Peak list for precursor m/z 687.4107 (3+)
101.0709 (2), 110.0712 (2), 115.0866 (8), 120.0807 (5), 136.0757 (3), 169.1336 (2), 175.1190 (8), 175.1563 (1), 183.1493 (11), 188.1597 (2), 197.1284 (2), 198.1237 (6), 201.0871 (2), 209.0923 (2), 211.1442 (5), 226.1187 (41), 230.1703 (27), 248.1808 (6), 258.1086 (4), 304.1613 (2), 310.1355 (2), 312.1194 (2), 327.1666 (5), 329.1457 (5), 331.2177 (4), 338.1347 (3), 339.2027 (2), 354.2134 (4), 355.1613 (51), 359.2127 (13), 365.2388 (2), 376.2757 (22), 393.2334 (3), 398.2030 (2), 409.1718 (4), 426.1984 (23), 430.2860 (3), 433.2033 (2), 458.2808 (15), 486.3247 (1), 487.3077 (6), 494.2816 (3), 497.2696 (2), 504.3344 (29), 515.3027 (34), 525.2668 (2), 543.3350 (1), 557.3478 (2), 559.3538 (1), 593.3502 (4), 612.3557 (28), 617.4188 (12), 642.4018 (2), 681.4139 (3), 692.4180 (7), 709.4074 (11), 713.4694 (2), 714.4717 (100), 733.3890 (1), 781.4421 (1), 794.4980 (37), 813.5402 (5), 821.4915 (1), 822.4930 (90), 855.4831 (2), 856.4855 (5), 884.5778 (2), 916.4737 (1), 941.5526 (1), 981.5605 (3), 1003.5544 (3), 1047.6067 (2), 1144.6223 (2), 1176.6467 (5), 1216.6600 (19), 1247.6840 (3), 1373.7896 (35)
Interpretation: [TMT6plex]-EVGPPLPQEAVPLQK[TMT6plex]
Confidence: 99%
Not ruled out: none found
Molecular formula: C89[13C]8H160N20[15N]2O26
Bonds covered: 13 of 14
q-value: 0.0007
From protein: Extracellular matrix protein 1 (ECM1, Q16610)
Precursor neutral mass: 2059.210 Da
Order not shown by the fragments: P7-Q8
Explained peaks:
  376.2757 y1
  504.3344 y2
  617.4188 y3
  714.4717 y4
  813.5402 y5
  884.5778 y6
  359.2127 b1
  458.2808 b2
  515.3027 b3
  612.3557 b4
  709.4074 b5
  822.4930 b6
  1047.6067 b8
  1176.6467 b9
  1247.6840 b10
  486.3247 y2-H2O
  331.2177 a1
  430.2860 a2
  487.3077 a3
  681.4139 a5
  794.4980 a6
  169.1336 VP-CO internal
  183.1493 PL-CO internal
  197.1284 VP internal
  198.1237 PQ-CO internal
  201.0871 EA internal
  211.1442 PL internal
  226.1187 PQ internal
  258.1086 QE internal
  329.1457 QEA internal
  339.2027 LPQ internal
  355.1613 PQE internal
  426.1984 PQEA internal
  525.2668 PQEAV internal
  101.0709 Q immonium
  230.1703 intact tag

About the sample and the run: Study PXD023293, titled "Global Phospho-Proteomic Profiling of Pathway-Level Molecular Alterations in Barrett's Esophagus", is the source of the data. Organism of origin: Homo sapiens. Sample conditions: material: esophageal biopsy; multiplexed: Barrett's esophagus, paired adjacent normal and non-Barrett's control biopsies. Proteolytic enzyme: trypsin. Spectrometer: Q Exactive HF-X. Processing: isotope clusters collapsed and converted to charge 1; other peaks left as measured.